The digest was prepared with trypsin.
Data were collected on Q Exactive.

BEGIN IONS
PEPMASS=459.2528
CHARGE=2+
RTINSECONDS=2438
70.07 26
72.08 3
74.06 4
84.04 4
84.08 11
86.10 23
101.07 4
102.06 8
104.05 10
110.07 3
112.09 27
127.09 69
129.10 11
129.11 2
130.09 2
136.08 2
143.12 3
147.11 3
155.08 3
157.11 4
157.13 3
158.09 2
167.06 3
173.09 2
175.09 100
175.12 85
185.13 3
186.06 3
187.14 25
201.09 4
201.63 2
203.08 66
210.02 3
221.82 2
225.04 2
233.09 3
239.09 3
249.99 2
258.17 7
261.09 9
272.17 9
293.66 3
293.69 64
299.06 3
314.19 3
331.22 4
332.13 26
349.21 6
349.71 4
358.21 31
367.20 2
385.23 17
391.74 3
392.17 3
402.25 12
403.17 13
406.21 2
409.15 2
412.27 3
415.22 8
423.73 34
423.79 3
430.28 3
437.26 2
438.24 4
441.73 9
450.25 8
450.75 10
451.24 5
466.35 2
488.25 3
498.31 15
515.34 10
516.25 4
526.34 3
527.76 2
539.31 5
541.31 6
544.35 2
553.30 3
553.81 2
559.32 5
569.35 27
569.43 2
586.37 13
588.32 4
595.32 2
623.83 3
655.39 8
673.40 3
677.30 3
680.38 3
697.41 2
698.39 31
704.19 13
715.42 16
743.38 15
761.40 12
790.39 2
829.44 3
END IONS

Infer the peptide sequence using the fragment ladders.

Precursor (2+) at m/z 459.2528: neutral mass 916.491 Da.

y ladder, starting at 19.018 for water plus a proton, read from the C-terminus:
y1 175.12: +156.10 = R
y2 331.22: +156.10 = R
y3 402.25: +71.03 = A
y4 515.34: +113.09 = L/I
y5 586.37: +71.03 = A
y6 715.42: +129.05 = E
The last y ion falls 202.08 short of MH+, which corresponds to a gap (could be A + M, or D + S, or T + T, in either order)

b series, read from the N-terminus, starting from a proton (1.007):
b2 203.08: +202.07 = a gap (could be A + M, or D + S, in either order)
b3 332.13: +129.05 = E
b4 403.17: +71.04 = A
b(n) 743.38: +340.21 = a stretch that the mass alone does not identify
Taking water and the last b ion from MH+ leaves 156.11 = R

What the steps support is (202.07 Da)EALARR; they leave the rest open. Any L could be I.

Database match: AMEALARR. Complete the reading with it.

Gap 202.07 -> AM (202.078)
Its calculated mass is 916.491 Da, and the precursor gives 916.491.

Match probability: 99%
Peak assignments: 84.04 imm. E-H2O | 86.10 imm. L/I | 102.06 imm. E | 104.05 imm. M | 112.09 imm. R-NH3 | 129.11 imm. R | 157.11 y1-H2O | 157.13 internal AL-CO | 158.09 y1-NH3 | 173.09 internal EA-CO | 175.09 a2 | 175.12 y1 | 185.13 internal AL | 201.09 internal EA | 203.08 b2 | 233.09 internal ME-CO | 258.17 y4^2 | 261.09 internal ME | 293.69 y5^2 | 314.19 y2-NH3 | 331.22 y2 | 332.13 b3 | 349.21 y6-H2O^2 | 358.21 y6^2 | 385.23 y3-NH3 | 402.25 y3 | 403.17 b4 | 412.27 internal ALAR | 415.22 y7-NH3^2 | 423.73 y7^2 | 450.25 precursor-H2O^2 | 498.31 y4-NH3 | 515.34 y4 | 569.35 y5-NH3 | 586.37 y5 | 697.41 y6-H2O | 698.39 y6-NH3 | 715.42 y6 | 743.38 b7 | 829.44 y7-NH3